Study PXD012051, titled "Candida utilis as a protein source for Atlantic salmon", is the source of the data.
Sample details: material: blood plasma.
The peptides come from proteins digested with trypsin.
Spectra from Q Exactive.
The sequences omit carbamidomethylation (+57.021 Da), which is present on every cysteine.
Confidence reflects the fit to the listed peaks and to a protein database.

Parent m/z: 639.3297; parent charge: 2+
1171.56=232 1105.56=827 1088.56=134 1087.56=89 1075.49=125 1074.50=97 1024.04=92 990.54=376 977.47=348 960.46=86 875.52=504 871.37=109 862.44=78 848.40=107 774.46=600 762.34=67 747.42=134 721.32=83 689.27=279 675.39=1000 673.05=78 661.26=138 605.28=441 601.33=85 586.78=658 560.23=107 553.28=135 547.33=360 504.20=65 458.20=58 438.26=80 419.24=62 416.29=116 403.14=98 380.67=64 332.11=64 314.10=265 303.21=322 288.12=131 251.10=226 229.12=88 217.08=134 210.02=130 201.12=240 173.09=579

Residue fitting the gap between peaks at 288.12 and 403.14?
The observed gap, 115.02, agrees with the residue mass of aspartate (D), 115.03.

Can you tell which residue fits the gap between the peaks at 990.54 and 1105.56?
That is a gap of 115.02, so it matches aspartate (D) (residue mass 115.03).

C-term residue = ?
Lysine (K).

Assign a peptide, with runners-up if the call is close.
* TADDTVQMIRK (very high, 99%)

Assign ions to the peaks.
303.21 -> y2 +RK, 416.29 -> y3 +I, 547.33 -> y4 +M, 675.39 -> y5 +Q, 774.46 -> y6 +V, 875.52 -> y7 +T, 438.26 -> y7^2, 990.54 -> y8 +D, 1105.56 -> y9 +D, 553.28 -> y9^2, 173.09 -> b2 +TA, 288.12 -> b3 +D, 403.14 -> b4 +D, 504.20 -> b5 +T, 1087.56 -> y9-H2O, 201.12 -> int. TV, 217.08 -> int. DT, 314.10 -> int. DDT-H2O, 332.11 -> int. DDT

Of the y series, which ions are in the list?
y2, y3, y4, y5, y6, y7, y8 and y9.

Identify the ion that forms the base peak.
Identity of m/z 675.39: y5 - the last 5 residues (QMIRK), charge 1+.

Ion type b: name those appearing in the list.
b2, b3, b4 and b5.

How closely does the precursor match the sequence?
Calculated m/z: 639.3295; error: +0.2 ppm.